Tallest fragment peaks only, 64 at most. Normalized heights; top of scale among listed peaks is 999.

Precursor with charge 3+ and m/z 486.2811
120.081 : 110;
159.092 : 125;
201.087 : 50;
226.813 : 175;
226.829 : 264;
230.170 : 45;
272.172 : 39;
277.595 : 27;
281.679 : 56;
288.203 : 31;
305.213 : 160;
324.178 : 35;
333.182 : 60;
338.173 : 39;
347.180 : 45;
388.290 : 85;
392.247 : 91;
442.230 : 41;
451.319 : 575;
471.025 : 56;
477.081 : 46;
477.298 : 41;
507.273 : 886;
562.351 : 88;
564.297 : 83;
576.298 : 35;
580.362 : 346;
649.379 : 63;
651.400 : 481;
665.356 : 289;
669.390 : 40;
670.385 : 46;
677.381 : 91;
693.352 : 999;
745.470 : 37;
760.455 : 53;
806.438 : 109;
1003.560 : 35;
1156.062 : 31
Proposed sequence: [TMTpro]-SDWIAEK[TMTpro]
Assignment confidence: 99%
Modified residues: a TMTpro tag on the N-terminus and a TMTpro tag on K7
Chemical formula: C54[13C]14H107N11[15N]4O19
Calculated mass: 1455.8219 Da
Precursor error: -0.3 ppm
Backbone bonds with an ion: 6 of 6
Order not shown by the fragments: none
Identified fragments:
y1	451.319
y2	580.362
y3	651.400
b1	392.247
b2	507.273
b3	693.352
b4	806.438
y2-18	562.351
y2-18(2+)	281.679
a3	665.356
internal-AE	201.087
imm(W)	159.092
cleaved tag	305.213

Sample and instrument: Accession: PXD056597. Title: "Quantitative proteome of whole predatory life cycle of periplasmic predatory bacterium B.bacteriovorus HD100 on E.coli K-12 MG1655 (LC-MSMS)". Taxon: Bdellovibrio bacteriovorus HD100. Recorded for this sample: strain: HD100 and K-12 MG1655; material: cell pellet; genotype: wild type; medium: Ca/HEPES buffer. For digestion, trypsin was used. MS used: Orbitrap Fusion Lumos.